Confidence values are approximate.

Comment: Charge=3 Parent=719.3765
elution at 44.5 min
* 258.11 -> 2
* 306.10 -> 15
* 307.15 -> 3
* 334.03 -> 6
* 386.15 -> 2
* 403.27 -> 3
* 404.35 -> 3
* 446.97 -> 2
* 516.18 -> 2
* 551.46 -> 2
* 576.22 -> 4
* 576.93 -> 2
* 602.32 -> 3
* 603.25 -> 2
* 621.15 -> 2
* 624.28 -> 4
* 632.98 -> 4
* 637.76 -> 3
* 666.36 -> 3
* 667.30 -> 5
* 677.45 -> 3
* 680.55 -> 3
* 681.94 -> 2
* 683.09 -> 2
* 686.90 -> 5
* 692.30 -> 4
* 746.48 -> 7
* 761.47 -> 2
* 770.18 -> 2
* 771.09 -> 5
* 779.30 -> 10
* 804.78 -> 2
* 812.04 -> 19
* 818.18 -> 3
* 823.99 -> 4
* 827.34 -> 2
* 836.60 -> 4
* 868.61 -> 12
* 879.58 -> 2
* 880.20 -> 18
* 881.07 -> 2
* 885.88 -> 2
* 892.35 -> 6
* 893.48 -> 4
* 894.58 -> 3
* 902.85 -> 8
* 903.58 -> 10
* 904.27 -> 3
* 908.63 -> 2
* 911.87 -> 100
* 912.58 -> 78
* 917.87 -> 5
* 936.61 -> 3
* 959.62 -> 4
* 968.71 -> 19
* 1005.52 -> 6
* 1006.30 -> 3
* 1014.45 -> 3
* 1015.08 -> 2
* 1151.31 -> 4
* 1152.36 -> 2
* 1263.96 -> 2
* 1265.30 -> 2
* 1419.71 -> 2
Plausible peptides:
- (+57.02)-YLSLMEDKNLLLM(+15.99)DKEK (prob. 0.85)
- other (prob. 0.15)
Modified residues: carbamidomethylation on the N-terminus and oxidation on M13
Chemical formula: C94H158N22O31S2
Error: +8.0 ppm
Share of listed intensity explained: 50%
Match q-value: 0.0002
Neutral mass: 2155.108 Da
Order not fixed by the main ion series: M5-E6, D7-N9, L12-K17
Peak assignments:
y2-H2O+	258.11
a2+	306.10
b2+	334.03
y3-H2O+	386.15
b4-H2O+	516.18
b9++	576.22
y11++	681.94
y6+	779.30
y13++	812.04
y14++	868.61
y7+	892.35
y7+ isotope	893.48
y15-H2O++	902.85
y15-NH3++	903.58
y15++	911.87
y16++	968.71
b9+	1151.31
b9+ isotope	1152.36

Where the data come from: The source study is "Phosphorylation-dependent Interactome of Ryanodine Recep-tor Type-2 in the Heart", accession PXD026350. The material is from Mus musculus. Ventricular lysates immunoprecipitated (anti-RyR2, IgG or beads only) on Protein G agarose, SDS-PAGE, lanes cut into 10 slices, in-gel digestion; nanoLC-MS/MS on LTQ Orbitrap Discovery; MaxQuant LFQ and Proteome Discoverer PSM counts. The sample: material: heart ventricle lysate. The protease here was trypsin. Fragmentation was carried out by CID, with LTQ Orbitrap Discovery as the instrument. Fragment m/z values are accurate only to about 0.5.